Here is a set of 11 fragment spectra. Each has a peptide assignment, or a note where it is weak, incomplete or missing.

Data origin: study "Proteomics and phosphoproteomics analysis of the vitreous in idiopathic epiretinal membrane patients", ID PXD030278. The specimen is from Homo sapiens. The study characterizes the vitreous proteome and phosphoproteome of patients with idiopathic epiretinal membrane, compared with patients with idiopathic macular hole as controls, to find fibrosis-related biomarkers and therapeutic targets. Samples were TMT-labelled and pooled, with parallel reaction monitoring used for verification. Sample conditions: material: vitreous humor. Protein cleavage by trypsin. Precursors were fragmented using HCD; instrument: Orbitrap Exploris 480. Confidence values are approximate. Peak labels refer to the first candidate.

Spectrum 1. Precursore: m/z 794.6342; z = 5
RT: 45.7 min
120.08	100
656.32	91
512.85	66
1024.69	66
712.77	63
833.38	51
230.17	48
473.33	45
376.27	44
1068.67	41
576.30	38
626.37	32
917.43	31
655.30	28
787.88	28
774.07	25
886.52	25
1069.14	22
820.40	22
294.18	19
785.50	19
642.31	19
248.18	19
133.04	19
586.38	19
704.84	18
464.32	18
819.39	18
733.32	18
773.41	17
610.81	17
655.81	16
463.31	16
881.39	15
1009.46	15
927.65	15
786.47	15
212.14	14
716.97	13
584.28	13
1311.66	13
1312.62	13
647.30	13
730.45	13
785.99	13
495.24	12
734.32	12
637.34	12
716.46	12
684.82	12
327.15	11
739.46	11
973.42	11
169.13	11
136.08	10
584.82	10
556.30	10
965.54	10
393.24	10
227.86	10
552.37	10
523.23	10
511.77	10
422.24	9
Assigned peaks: no ion series assigned
Peptide candidates: not identified

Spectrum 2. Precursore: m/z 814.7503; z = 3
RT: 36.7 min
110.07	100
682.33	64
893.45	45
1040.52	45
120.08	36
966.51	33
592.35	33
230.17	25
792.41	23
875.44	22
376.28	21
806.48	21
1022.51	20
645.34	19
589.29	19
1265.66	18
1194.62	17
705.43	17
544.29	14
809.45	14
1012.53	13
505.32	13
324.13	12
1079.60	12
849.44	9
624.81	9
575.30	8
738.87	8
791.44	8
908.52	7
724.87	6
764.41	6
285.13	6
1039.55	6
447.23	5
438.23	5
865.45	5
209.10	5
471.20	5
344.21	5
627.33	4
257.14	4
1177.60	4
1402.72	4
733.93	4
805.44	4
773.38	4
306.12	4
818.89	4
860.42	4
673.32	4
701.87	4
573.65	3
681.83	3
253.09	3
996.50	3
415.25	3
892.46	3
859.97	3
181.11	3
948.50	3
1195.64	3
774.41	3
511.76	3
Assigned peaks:
ion	m/z
y1	376.28
y2	505.32
y3	592.35
y4	705.43
y5	806.48
y6	966.51
y7	1079.60
y8	1194.62
y9	1265.66
y10	1402.72
y10++	701.87
b1	344.21
b2	415.25
b3	544.29
b4	645.34
b5	792.41
b6	893.45
b7	1040.52
b8++	589.29
b9++	624.81
b10++	682.33
b11++	738.87
b12++	818.89
y6-H2O	948.50
b4-H2O	627.33
b6-H2O	875.44
b7-H2O	1022.51
b10-H2O++	673.32
a5	764.41
a7	1012.53
int(HA-CO)	181.11
int(HA)	209.10
int(FH-CO)	257.14
int(FH)	285.13
int(HAD)	324.13
int(FHAD)	471.20
imm H	110.07
imm F	120.08
cleaved tag	230.17
Peptide candidates:
  [+229.1629]-NAETFTFHADIC[+57.0215]TLSEK[+229.1629] | very high, 99%
Calculated mass: 2441.2303 Da
Precursor mass error: -0.5 ppm
Source protein: Albumin (ALB, P02768)
Location: 527-543

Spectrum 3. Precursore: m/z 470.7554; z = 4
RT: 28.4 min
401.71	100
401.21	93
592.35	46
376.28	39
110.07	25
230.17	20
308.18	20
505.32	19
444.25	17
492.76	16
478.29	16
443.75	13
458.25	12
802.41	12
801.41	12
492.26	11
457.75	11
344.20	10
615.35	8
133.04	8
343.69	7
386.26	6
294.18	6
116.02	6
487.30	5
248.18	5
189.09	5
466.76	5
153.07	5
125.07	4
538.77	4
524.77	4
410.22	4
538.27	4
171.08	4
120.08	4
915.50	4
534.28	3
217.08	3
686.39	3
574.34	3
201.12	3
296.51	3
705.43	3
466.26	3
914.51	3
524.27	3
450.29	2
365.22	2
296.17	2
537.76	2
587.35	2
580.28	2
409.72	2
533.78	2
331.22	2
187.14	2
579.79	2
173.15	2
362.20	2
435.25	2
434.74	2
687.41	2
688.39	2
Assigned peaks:
ion	m/z
y1	376.28
y2	505.32
y3	592.35
y4	705.43
b1	331.22
b2	478.29
b3	615.35
b3++	308.18
b4	686.39
b4++	343.69
b5	801.41
b5++	401.21
b6++	457.75
b7++	537.76
y2-H2O	487.30
y3-H2O	574.34
a2	450.29
a3	587.35
int(SE-CO)	189.09
int(LS)	201.12
int(SE)	217.08
imm H	110.07
imm F	120.08
imm C(cam)	133.04
cleaved tag	230.17
b6++ 13C	458.25
b5 13C	802.41
Peptide candidates:
  [+229.1629]-TFHADIC[+57.0215]TLSEK[+229.1629] | very high, 99%
Calculated mass: 1878.9915 Da
Precursor mass error: +0.5 ppm
Source protein: Albumin (ALB, P02768)
Location: 532-543

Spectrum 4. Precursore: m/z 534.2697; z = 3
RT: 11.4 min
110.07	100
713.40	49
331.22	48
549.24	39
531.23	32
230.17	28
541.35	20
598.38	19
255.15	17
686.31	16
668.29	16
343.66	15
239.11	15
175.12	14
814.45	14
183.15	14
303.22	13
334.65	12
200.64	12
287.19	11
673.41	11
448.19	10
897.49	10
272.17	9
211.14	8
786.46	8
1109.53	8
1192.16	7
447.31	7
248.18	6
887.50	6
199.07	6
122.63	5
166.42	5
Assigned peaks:
ion	m/z
y1	175.12
y3	448.19
y4	549.24
y5	686.31
y5++	343.66
b1	331.22
b3	541.35
b4	598.38
b5	713.40
b6	814.45
y4-H2O	531.23
y5-H2O	668.29
y5-H2O++	334.65
b7-H2O	897.49
a1	303.22
a6	786.46
int(PL-CO)	183.15
int(PL)	211.14
int(TH)	239.11
imm H	110.07
cleaved tag	230.17
Peptide candidates:
  [+229.1629]-TPLGDTTHTC[+57.0215]P[+15.9949]R | low, 45%
  something else | low, 55%

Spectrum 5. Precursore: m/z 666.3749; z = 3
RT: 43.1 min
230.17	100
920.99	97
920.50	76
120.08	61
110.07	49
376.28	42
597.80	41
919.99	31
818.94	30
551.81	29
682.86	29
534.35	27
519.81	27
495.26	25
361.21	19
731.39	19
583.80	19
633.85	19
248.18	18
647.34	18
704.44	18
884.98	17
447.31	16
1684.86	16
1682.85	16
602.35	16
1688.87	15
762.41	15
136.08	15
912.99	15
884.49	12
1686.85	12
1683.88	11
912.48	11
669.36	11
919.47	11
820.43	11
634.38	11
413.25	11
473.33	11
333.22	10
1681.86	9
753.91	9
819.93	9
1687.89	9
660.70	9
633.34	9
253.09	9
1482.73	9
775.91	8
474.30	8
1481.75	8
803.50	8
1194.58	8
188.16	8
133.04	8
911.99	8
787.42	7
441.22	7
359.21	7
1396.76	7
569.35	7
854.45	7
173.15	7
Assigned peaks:
ion	m/z
y1	376.28
y2	447.31
y3	534.35
y5	704.44
y6	803.50
y10++	633.85
y12++	762.41
y13++	818.94
b1	361.21
b2	474.30
b3	602.35
b4	731.39
b8	1194.58
y12-NH3++	753.91
a1	333.22
p-NH3+++	660.70
cleaved tag	230.17
Peptide candidates:
  [+229.1629]-MLQEQLAEVAVSAK[+229.1629] with a sodium ion in place of a proton (+21.982 Da) (unlocalised) | high, 90%
Source protein: Collagen alpha-2(IX) chain (COL9A2, Q14055)
Location: 532-545

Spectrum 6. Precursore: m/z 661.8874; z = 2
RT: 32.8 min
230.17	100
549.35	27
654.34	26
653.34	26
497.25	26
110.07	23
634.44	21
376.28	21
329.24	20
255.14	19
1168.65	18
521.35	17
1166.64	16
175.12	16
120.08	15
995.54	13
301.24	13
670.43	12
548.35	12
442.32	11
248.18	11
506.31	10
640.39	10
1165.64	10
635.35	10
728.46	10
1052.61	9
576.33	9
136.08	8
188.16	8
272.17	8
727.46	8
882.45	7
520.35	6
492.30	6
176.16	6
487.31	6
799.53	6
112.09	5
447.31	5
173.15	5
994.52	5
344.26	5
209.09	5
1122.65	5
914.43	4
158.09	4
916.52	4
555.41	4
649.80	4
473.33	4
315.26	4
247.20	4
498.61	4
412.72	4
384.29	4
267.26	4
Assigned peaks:
ion	m/z
y1	175.12
y2	272.17
y4	497.25
y6	653.34
y9	994.52
b1	329.24
b2	442.32
b3	555.41
b4	670.43
b5	727.46
y1-NH3	158.09
y2-NH3	255.14
a1	301.24
imm R-NH3	112.09
cleaved tag	230.17
Peptide candidates:
  [+229.1629]-VLLDGVQN[-17.0265]PR | low, 45%
  [+229.1629]-VLLDGVQ[-17.0265]NPR | very low, 30%
  something else | very low, 25%

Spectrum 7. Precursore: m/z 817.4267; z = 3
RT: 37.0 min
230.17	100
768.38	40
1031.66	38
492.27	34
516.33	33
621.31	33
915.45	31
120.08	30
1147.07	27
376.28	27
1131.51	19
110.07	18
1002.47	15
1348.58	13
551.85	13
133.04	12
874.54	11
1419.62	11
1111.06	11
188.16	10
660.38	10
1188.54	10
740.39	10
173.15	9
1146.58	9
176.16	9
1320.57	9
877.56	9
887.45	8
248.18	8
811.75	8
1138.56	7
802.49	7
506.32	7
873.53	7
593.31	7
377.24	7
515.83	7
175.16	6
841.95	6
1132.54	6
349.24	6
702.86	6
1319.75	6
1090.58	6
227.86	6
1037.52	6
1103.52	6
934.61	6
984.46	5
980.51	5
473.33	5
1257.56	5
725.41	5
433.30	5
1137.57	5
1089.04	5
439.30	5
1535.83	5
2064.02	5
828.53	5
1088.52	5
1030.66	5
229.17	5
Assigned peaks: no ion series assigned
Peptide candidates: no confident match

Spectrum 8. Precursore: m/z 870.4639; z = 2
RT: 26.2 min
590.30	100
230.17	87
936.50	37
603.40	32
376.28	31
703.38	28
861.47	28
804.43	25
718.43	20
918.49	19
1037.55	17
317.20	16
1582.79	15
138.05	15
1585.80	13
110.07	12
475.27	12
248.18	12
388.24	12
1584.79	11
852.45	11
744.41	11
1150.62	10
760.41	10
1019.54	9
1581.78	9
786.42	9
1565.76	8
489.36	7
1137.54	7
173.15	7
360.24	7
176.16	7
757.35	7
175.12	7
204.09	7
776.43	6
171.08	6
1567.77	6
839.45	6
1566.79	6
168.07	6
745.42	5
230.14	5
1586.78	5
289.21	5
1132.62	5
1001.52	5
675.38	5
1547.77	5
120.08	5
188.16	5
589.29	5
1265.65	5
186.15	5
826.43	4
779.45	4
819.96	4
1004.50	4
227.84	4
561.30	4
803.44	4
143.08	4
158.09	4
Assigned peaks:
ion	m/z
y1	376.28
y2	489.36
y3	603.40
y4	718.43
y5	936.50
y6	1037.55
y7	1150.62
y8	1265.65
b1	317.20
b2	388.24
b3	475.27
b4	590.30
b5	703.38
b6	804.43
y5-H2O	918.49
y6-H2O	1019.54
y7-H2O	1132.62
b6-H2O	786.42
a1	289.21
a2	360.24
a6	776.43
p-H2O++	861.47
cleaved tag	230.17
Peptide candidates:
  [+229.1629]-SASDLTW[+31.9898]DNLK[+229.1629] | high, 90%
Calculated mass: 1738.9143 Da
Precursor mass error: -0.6 ppm
Source protein: Serotransferrin (TF, P02787)
Location: 454-464

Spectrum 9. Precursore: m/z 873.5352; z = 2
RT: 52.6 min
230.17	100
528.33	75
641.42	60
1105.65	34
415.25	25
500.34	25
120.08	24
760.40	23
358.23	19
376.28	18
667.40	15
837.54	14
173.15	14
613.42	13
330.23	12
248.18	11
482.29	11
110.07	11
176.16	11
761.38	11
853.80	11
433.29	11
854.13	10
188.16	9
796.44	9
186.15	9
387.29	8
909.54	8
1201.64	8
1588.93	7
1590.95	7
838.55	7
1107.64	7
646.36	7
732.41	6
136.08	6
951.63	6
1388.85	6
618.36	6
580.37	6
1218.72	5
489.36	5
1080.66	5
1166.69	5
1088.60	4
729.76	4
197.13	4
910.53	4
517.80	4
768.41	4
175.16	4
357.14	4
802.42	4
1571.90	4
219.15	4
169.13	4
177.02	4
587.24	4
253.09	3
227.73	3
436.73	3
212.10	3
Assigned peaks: no ion series assigned
Peptide candidates: unassigned

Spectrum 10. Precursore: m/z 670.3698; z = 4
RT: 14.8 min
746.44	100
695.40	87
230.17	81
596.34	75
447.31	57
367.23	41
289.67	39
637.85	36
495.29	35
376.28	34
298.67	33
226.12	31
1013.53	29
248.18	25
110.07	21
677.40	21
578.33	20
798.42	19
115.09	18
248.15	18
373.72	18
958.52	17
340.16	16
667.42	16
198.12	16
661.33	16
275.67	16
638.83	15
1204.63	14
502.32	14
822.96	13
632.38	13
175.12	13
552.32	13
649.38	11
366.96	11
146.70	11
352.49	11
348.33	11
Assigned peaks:
ion	m/z
y1	376.28
y2	447.31
y3	649.38
y4	746.44
y4++	373.72
y6	958.52
y11++	822.96
b1	367.23
b2	495.29
b2++	248.15
b3	596.34
b3++	298.67
b4	695.40
b3-H2O	578.33
b3-H2O++	289.67
b4-H2O	677.40
int(PQ-CO)	198.12
int(PQ)	226.12
int(PQN)	340.16
imm H	110.07
cleaved tag	230.17
Peptide candidates:
  [+229.1629]-HQTVPQNTGGK[+229.1629]NPDPW[+15.9949]AK[+229.1629] | moderate, 70%
  something else | very low, 30%

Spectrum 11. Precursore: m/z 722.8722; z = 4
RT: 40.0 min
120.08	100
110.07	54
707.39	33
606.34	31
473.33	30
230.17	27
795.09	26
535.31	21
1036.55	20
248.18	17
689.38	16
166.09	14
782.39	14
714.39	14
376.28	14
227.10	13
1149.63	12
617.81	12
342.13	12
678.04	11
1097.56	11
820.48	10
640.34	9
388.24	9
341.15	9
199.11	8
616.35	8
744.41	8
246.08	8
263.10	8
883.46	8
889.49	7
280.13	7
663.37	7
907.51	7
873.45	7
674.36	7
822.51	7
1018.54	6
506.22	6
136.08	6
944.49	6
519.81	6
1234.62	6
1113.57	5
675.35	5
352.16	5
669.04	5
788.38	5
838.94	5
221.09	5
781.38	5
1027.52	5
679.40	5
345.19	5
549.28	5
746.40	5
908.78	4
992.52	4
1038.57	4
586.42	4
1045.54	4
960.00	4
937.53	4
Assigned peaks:
ion	m/z
y1	166.09
y2	280.13
y4	506.22
b2	388.24
b3	535.31
b4	606.34
b5	707.39
b6	820.48
b7	907.51
b8	1036.55
b9	1149.63
b12++	781.38
b13++	960.00
b13+++	640.34
b14+++	678.04
b17+++	795.09
y2-NH3	263.10
b5-H2O	689.38
b7-H2O	889.49
b8-H2O	1018.54
a5	679.40
int(PE-CO)	199.11
int(PE)	227.10
int(PEN)	341.15
int(DPE)	342.13
int(HVD)	352.16
int(C[+57.0215]DK[+229.1629]L)	746.40
imm H	110.07
imm F	120.08
cleaved tag	230.17
Peptide candidates:
  [+229.1629]-GTFATLSELHC[+57.0215]DK[+229.1629]LHVDPENF | very high, 99%
Calculated mass: 2887.4580 Da
Precursor mass error: +0.6 ppm
Source protein: Hemoglobin subunit beta (HBB, P68871)
Location: 84-104